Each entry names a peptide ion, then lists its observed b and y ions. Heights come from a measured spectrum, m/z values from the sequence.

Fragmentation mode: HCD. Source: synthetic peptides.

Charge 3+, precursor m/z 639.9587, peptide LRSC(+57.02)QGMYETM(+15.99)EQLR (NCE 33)
[175.119,33] <y1>
[270.192,4] <b2>
[288.203,16] <y2>
[346.673,4] <y5++>
[351.671,19] <b6++>
[397.197,9] <y6++>
[416.262,21] <y3>
[417.191,10] <b7++>
[517.255,9] <b4>
[545.304,45] <y4>
[645.314,12] <b5>
[692.340,27] <y5>
[702.335,100] <b6>
[793.387,53] <y6>
[833.376,93] <b7>
[922.430,41] <y7>
[996.439,28] <b8>
[1085.493,28] <y8>
[1125.482,16] <b9>

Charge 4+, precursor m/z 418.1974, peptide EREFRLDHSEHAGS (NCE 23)
[106.050,18] <y1>
[163.071,12] <y2>
[234.108,4] <y3>
[294.125,7] <y6++>
[361.849,29] <b8+++>
[362.654,4] <y7++>
[371.167,2] <y4>
[390.860,3] <b9+++>
[415.194,23] <b3>
[419.199,54] <y11+++>
[433.874,2] <b10+++>
[473.741,28] <b7++>
[476.710,1] <y9++>
[479.560,100] <b11+++>
[500.210,3] <y5>
[503.239,21] <b12+++>
[522.247,55] <b13+++>
[542.270,13] <b8++>
[585.786,2] <b9++>
[587.242,15] <y6>
[650.307,27] <b10++>
[718.837,5] <b11++>

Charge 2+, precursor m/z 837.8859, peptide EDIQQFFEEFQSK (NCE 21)
[147.113,8] <y1>
[234.145,39] <y2>
[245.077,25] <b2>
[358.161,24] <b3>
[362.203,25] <y3>
[486.219,32] <b4>
[509.272,37] <y4>
[531.251,1] <y8++>
[595.280,3] <y9++>
[614.278,39] <b5>
[638.314,36] <y5>
[659.309,41] <y10++>
[715.851,27] <y11++>
[761.346,30] <b6>
[767.357,59] <y6>
[773.365,1] <y12++>
[908.415,14] <b7>
[914.425,97] <y7>
[1037.457,9] <b8>
[1061.494,100] <y8>
[1166.500,11] <b9>
[1189.552,69] <y9>
[1313.568,8] <b10>
[1317.611,27] <y10>
[1430.695,2] <y11>
[1441.627,7] <b11>
[1528.659,2] <b12>

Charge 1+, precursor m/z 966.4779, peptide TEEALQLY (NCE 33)
[182.081,30] <y1>
[231.098,65] <b2>
[295.165,7] <y2>
[360.140,74] <b3>
[423.224,6] <y3>
[431.177,100] <b4>
[536.308,1] <y4>
[544.261,38] <b5>
[672.320,16] <b6>
[785.404,7] <b7>

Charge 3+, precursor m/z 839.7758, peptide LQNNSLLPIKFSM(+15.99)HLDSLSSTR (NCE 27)
[175.119,8] <y1>
[242.150,36] <b2>
[508.262,6] <y9++>
[557.268,6] <b5>
[650.347,16] <y6>
[670.352,6] <b6>
[698.830,10] <y12++>
[762.877,6] <y13++>
[765.374,24] <y7>
[819.419,6] <y14++>
[867.946,100] <y15++>
[878.458,14] <y8>
[924.488,34] <y16++>
[981.030,20] <y17++>
[1015.517,12] <y9>
[1024.546,24] <y18++>
[1081.567,20] <y19++>
[1138.589,64] <y20++>
[1249.584,6] <y11>
[1396.653,6] <y12>

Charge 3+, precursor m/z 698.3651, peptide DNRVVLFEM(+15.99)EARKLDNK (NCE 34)
[147.113,89] <y1>
[261.156,100] <y2>
[376.183,12] <y3>
[386.178,18] <b3>
[422.754,18] <y7++>
[485.247,18] <b4>
[489.267,6] <y4>
[584.315,45] <b5>
[697.399,60] <b6>
[698.848,30] <y11++>
[802.914,10] <b13++>
[844.468,34] <b7>
[859.456,18] <b14++>
[916.970,43] <b15++>
[973.510,30] <b8>
[973.991,11] <b16++>

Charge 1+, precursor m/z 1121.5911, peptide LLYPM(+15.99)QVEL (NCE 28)
[227.175,2] <b2>
[390.239,1] <b3>
[487.292,1] <b4>
[488.271,5] <y4>
[634.327,2] <b5>
[732.360,100] <y6>
[762.385,7] <b6>
[861.454,12] <b7>
[895.423,22] <y7>
[990.496,5] <b8>